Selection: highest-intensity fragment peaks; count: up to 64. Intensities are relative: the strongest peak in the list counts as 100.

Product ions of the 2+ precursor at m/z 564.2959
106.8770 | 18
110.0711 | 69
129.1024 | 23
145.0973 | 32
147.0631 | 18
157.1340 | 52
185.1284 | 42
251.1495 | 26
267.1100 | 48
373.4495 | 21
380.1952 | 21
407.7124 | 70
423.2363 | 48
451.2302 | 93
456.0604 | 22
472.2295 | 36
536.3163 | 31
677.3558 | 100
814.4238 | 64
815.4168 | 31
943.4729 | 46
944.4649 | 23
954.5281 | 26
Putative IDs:
1) ALEHIPYER [90%]
Elemental formula: C51H78N14O15; Monoisotopic mass: 1126.5771 Da; Error: +0.1 ppm; Intensity explained: 74%; Bond coverage: 3 of 8; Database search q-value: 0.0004; Organism: Eubacterium maltosivorans; Order not shown by the fragments: A1-L2, I5-R9
Interpreted peaks:
- 677.36: y5
- 814.42: y6
- 407.71: y6++
- 943.47: y7
- 472.23: y7++
- 185.13: b2
- 451.23: b4
- 157.13: a2
- 423.24: a4
- 251.15: int. HI
- 267.11: int. EH
- 380.20: int. LEH
- 110.07: imm(H)

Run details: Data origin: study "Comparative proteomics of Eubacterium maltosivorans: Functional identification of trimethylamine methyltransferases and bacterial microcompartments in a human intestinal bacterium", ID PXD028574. The biological material was derived from Eubacterium maltosivorans. The sample: material: cells; medium: basal medium with 2.5 g/L peptone and 2.5 g/L yeast extract; time: late exponential phase. Digested with trypsin. Acquisition details: instrument Orbitrap Exploris 480, fragmentation HCD.